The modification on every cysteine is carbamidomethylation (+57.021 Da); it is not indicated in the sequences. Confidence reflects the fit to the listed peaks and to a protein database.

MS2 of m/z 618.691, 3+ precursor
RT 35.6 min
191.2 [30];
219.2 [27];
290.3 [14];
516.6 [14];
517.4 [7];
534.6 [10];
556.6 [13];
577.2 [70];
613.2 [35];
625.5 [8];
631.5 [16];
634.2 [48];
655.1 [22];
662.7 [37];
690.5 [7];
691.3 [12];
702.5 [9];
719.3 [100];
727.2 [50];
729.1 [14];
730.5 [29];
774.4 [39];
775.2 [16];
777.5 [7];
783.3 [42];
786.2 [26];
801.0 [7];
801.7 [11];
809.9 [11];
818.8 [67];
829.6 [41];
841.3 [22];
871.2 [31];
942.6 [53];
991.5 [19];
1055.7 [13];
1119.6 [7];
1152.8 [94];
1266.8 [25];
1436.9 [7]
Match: no peptide assigned

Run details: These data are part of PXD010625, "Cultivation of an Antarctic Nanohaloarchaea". Conditions of this sample: run type: fraction series; organism: Candidatus Nanohaloarchaeum antarcticus with Halorubrum lacusprofundi (enrichment co-culture); material: cells (whole cell protein extract); extract: SDS-PAGE gel slice, in-gel trypsin digest; fraction: gel slice 52-95 kDa. enzyme=trypsin. The instrument was Orbitrap Fusion Lumos. Fragment m/z values are accurate only to about 0.5.